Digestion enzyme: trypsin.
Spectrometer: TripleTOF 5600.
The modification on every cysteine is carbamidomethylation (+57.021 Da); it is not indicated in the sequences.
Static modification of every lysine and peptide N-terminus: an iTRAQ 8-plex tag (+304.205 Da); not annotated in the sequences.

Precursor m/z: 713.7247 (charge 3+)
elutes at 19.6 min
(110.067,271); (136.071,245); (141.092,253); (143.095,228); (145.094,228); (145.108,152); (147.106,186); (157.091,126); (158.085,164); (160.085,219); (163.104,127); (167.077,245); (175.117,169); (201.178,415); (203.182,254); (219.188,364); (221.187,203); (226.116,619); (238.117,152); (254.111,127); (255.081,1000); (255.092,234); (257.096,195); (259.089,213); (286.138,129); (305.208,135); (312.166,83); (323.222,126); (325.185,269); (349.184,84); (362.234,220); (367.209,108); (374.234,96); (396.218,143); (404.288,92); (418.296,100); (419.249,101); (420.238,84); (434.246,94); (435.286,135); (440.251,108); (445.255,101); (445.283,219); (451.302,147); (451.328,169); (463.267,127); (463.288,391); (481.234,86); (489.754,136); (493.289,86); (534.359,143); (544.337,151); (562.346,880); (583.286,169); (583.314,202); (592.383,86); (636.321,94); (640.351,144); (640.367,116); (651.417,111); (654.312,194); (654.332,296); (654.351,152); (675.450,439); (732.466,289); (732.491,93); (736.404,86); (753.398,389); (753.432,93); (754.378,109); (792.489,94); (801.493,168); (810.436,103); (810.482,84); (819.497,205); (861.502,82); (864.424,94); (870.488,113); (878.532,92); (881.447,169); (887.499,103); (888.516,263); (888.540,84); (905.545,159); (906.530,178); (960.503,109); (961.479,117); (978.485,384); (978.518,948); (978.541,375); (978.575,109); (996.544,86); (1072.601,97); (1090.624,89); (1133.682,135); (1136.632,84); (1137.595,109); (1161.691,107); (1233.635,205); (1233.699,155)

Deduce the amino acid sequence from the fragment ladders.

At charge 3+, a precursor m/z of 713.7247 gives a neutral mass of 2138.152 Da.

The y series is read from the C-terminus and starts from water plus a proton (19.018):
y1 175.117: +156.099 = R
y3 349.184: +174.067 = a gap consistent with S + S
y5 583.286: +234.102 = a gap, perhaps A + Y, or F + S, or H + P
y6 654.312: +71.026 = A
y7 753.398: +99.086 = V
y8 881.447: +128.049 = Q
y9 978.485: +97.038 = P
The last y ion falls 1160.67 short of MH+, which corresponds to a stretch that the mass alone does not identify

The b-ion series, read from the N-terminus, with a start of 1.007 (one proton):
b1 362.234: +361.227 = G with the terminal +304.21
b2 463.288: +101.054 = T
b3 562.346: +99.058 = V
b5 732.466: +170.120 = a gap, perhaps A + V, or G + L/I
b6 819.497: +87.031 = S
b7 906.530: +87.033 = S
b9 1090.624: +184.094 = a gap, perhaps P + S

The complement of y 978.485 lies 71.06 from b 1090.624: A

From these steps alone: GTV<gap 170.120>SS<gap 184.094>APQVA<gap 234.102><gap 174.067>R.

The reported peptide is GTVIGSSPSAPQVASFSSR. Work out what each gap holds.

IG weighs 170.106, for the gap of 170.120.
PS weighs 184.085, for the gap of 184.094.
SF weighs 234.100, for the gap of 234.102.
SS weighs 174.064, for the gap of 174.067.
Calculated mass 2138.127 Da; observed 2138.152 Da.

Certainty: near certain, 99%
Ion assignments:
562.35 b3
463.29 b2
753.40 y7
978.49 y9
732.47 b5
325.19 internal PQV
888.52 b7-H2O
362.23 b1
819.50 b6
1233.64 y12
654.31 y6
906.53 b7
175.12 y1
583.29 y5
881.45 y8
801.49 b6-H2O
544.34 b3-H2O
534.36 a3
489.75 y9++
435.29 a2
961.48 y9-NH3
960.50 y9-H2O
1072.60 b9-H2O
864.42 y8-NH3
636.32 y6-H2O
878.53 a7
1090.62 b9
481.23 y9-NH3++
349.18 y3